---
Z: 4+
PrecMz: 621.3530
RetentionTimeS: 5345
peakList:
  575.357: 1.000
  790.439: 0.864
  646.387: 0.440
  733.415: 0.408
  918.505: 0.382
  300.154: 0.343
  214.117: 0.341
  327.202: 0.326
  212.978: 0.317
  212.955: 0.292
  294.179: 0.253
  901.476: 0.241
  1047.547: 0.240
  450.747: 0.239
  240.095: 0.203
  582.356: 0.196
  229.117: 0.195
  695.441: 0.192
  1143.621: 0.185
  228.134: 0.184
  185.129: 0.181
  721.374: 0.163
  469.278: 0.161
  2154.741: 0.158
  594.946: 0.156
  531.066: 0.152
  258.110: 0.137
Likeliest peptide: VNLLAALTNIDLALEQGSAPALFK
Conf.: fairly confident
Modifications: none
Elemental formula: C113H188N28O34
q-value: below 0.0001
Measured neutral mass: 2481.383 Da
Stretches of unproven order: V1-N2, L4-A6, T8-L14, P20-L22, F23-K24
Annotated peaks: y2 +FK = 294.179; y5 +PAL = 575.357; y6 +A = 646.387; y7 +S = 733.415; y8 +G = 790.439; y9 +Q = 918.505; y10 +E = 1047.547; b2 +VN = 214.117; b3 +L = 327.202; b6 +LAA = 582.356; b7 +L = 695.441; y9-NH3 = 901.476; y9-H2O 2+ = 450.747; y14-H2O 2+ = 721.374; int LA = 185.129; int NL = 228.134; int ID = 229.117; int DLA = 300.154

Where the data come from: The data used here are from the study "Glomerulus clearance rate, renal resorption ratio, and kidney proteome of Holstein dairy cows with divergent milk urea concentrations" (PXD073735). The sample was taken from Bos taurus. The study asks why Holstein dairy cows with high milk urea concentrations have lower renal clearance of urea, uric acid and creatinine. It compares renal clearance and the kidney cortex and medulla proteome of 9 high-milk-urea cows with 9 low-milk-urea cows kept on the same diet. Experimental condition: strain: German Holstein; material: kidney cortex and medulla; medium: total mixed ration, 15% crude protein. The protease here was trypsin. MS/MS acquired on Q Exactive HF.